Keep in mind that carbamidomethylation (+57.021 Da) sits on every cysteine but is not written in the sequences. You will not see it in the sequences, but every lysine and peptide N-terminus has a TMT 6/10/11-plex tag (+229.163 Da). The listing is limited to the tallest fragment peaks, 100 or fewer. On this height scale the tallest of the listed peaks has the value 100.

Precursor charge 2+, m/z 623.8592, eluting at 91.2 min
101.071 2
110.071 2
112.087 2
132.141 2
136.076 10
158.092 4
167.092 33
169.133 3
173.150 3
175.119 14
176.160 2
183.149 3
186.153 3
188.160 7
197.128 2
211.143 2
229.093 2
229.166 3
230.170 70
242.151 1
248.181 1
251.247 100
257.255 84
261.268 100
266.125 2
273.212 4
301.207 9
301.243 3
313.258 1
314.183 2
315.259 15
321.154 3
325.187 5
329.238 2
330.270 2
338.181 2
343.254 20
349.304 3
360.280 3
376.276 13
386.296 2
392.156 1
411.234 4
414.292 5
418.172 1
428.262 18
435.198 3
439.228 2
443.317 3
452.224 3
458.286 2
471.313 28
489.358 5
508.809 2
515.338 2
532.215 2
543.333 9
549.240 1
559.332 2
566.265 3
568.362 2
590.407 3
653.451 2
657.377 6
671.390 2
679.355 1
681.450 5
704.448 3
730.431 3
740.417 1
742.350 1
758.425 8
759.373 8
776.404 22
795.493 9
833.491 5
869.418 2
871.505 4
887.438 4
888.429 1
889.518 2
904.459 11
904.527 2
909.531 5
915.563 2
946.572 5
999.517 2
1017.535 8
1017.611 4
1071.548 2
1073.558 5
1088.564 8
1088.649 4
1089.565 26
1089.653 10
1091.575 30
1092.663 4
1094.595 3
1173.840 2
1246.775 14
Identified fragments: 101.07 (imm. Q), 112.09 (imm. R-NH3), 136.08 (imm. Y), 158.09 (y1-NH3), 175.12 (y1), 230.17 (tag ion), 315.26 (a1), 321.15 (y2-NH3), 338.18 (y2), 343.25 (b1), 435.20 (y3-NH3), 443.32 (a2), 452.22 (y3), 471.31 (b2), 549.24 (y4-NH3), 566.27 (y4), 568.36 (b3), 653.45 (a4), 679.36 (y5), 681.45 (b4), 759.37 (y6-NH3), 776.40 (y6), 795.49 (b5), 887.44 (y7-NH3), 904.46 (y7), 909.53 (b6)
Shortlist:
1) LQPLNNYR [99%]
Mods: only the fixed ones; Molecular formula: C53[13C]4H92N15[15N]O15; Mass error: +0.5 ppm; Share of listed intensity explained: 28%; Backbone bonds with an ion: 7 of 7; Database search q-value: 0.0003

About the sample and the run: The sample was taken from Mytilus galloprovincialis. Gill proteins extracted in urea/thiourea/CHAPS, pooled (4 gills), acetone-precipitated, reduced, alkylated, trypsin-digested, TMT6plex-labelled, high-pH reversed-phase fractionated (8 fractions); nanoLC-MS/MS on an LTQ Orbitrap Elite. Conditions of this sample: run type: fraction series; material: gills; mixed conditions: control, solvent control (acetone) and TDCPP 10 µg/L at 7 and 28 days; extract: high pH reversed-phase peptide fraction; fraction: fraction 5. The sample was digested using trypsin. Spectra were acquired on LTQ Orbitrap Elite.